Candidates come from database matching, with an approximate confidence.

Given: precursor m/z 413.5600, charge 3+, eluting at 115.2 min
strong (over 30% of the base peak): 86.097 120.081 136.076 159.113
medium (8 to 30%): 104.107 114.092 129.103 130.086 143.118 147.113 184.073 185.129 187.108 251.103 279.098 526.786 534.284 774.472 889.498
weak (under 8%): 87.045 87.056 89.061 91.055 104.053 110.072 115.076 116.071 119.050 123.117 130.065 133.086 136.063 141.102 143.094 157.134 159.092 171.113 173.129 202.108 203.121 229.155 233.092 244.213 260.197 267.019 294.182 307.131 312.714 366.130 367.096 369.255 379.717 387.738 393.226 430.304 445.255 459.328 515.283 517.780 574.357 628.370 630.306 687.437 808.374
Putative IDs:
1. SVYDSLDKALK [0.99]
Elemental formula: C55H91N13O19; Theoretical neutral mass: 1237.6554 Da; Matched intensity: 62%; Bonds covered: 8 of 10; Order taken from the database: S1-V2, K8-A9
Annotation:
y1+: 147.113
y2+: 260.197
y4+: 459.328
y5+: 574.357
y6+: 687.437
y7+: 774.472
y7++: 387.738
y8+: 889.498
y8++: 445.255
y9++: 526.786
b2+: 187.108
y1-H2O+: 129.103
y1-NH3+: 130.086
y9-H2O++: 517.780
a2+: 159.113
AL-CO internal: 157.134
AL internal: 185.129
YD-CO internal: 251.103
YD internal: 279.098
YDS internal: 366.130
L/I immonium: 86.097
Y immonium: 136.076

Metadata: Sample from Homo sapiens. Conditions of this sample: material: glioblastoma cell line cells. Fragmentation used: HCD.